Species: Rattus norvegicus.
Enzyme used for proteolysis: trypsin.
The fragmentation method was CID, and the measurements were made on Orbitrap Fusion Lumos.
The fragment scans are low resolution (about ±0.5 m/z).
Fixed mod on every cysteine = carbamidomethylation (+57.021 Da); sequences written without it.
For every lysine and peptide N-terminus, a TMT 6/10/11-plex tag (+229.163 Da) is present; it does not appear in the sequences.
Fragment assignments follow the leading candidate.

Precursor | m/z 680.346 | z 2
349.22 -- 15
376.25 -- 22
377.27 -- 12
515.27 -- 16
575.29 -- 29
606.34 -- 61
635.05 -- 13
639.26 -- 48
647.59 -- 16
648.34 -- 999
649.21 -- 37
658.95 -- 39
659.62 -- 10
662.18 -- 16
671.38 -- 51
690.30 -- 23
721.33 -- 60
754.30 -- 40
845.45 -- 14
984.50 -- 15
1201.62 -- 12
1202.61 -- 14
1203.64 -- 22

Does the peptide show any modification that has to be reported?
Yes. To be listed: oxidation on M2.

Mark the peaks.
606.34 y(3) | 721.33 y(4) | 671.38 precursor-H2O 2+ | 639.26 b(3) | 754.30 b(4) | 376.25 y(1) | 349.22 a(1)

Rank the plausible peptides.
FM[Oxidation]DDTEK [very high]

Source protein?
Long-chain fatty acid transport protein 2 (Slc27a2, P97524), residues 594 to 600.

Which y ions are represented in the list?
y1, y3 and y4.